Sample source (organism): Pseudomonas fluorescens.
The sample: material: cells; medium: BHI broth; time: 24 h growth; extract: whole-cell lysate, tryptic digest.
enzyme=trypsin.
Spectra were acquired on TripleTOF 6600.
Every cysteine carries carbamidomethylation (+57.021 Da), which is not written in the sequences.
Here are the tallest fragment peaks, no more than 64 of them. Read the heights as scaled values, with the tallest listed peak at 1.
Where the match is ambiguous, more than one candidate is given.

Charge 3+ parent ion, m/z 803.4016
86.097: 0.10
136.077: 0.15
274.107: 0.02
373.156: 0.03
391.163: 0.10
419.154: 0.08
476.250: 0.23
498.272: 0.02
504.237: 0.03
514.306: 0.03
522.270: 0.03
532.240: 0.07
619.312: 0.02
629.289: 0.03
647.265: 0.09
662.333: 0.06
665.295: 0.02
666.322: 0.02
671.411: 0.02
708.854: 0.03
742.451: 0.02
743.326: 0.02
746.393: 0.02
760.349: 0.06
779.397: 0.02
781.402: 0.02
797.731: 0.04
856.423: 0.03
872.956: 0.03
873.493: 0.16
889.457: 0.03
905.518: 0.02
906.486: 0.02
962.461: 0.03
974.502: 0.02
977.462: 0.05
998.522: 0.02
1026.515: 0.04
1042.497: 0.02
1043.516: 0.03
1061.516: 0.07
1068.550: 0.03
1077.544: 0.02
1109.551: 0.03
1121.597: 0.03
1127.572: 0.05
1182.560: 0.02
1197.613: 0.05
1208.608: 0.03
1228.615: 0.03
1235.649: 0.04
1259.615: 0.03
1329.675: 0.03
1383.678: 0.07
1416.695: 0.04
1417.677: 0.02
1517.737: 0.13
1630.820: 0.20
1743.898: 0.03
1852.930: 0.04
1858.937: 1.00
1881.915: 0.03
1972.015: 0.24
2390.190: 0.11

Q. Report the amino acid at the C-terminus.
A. It is lysine (K).

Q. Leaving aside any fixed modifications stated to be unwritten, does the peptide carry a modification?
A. No, none to report.

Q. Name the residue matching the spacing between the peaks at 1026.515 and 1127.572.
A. Observed difference: 101.057. Matching residue: threonine (T). Residue mass: 101.048.

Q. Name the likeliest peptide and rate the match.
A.
  EGSYLDLLTSTTTHNIWPMTK (near certain, 99%)

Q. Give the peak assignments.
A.
Imm-L/I 86.097
Imm-Y 136.077
b3+ 274.107
b4-H2O+ 419.154
y4+ 476.250
b5-H2O+ 532.240
b6-H2O+ 647.265
y5+ 662.333
y12++ 708.854
b7-H2O+ 760.349
precursor-NH3+++ 797.731
y7+ 889.457
b9-H2O+ 974.502
y8+ 1026.515
b10-H2O+ 1061.516
y9-H2O+ 1109.551
y9+ 1127.572
y10+ 1228.615
y11+ 1329.675
y12+ 1416.695
y13+ 1517.737
y14+ 1630.820
y15+ 1743.898
y16+ 1858.937
y17+ 1972.015

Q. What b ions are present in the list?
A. b3.

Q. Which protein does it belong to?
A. Probable malate:quinone oxidoreductase (mqo, Q3KEG1), residues 351 to 371.

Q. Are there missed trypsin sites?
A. Missed cleavages: none.

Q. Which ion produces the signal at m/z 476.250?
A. The signal at m/z 476.250 is annotated y4+: the last 4 residues (PMTK), charge 1+.